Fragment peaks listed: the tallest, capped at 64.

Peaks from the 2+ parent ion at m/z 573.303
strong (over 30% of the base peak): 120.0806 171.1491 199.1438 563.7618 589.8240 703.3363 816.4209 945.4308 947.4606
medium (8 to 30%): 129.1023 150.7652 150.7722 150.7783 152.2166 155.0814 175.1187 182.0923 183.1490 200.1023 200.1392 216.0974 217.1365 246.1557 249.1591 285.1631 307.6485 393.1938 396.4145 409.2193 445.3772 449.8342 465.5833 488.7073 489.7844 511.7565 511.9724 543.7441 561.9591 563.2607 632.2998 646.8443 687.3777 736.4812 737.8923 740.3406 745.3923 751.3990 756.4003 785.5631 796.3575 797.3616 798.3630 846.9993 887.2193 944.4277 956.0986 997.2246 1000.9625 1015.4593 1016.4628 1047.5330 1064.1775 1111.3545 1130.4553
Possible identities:
- VVMLAQEEAR [near certain]
Formula: C48H84N14O16S | Monoisotopic mass: 1144.5910 Da | Share of listed intensity explained: 36% | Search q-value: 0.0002 | Source protein: Clp R domain-containing protein (CHLRE_43g760497v5, A0A2K3CMT5) | Protein positions: 85-94 | Organism: Chlamydomonas reinhardtii
Fragment ions:
m/z 175.1187: y1
m/z 246.1557: y2
m/z 632.2998: y5
m/z 703.3363: y6
m/z 816.4209: y7
m/z 947.4606: y8
m/z 199.1438: b2
m/z 307.6485: y5-H2O++
m/z 171.1491: a2

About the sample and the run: Sampled organism(s): Chlamydomonas reinhardtii. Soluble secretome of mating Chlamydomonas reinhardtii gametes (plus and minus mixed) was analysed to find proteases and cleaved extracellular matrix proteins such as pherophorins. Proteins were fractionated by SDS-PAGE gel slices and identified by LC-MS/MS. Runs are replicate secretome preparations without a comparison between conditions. The digesting enzyme was trypsin. Data acquired on Orbitrap Fusion.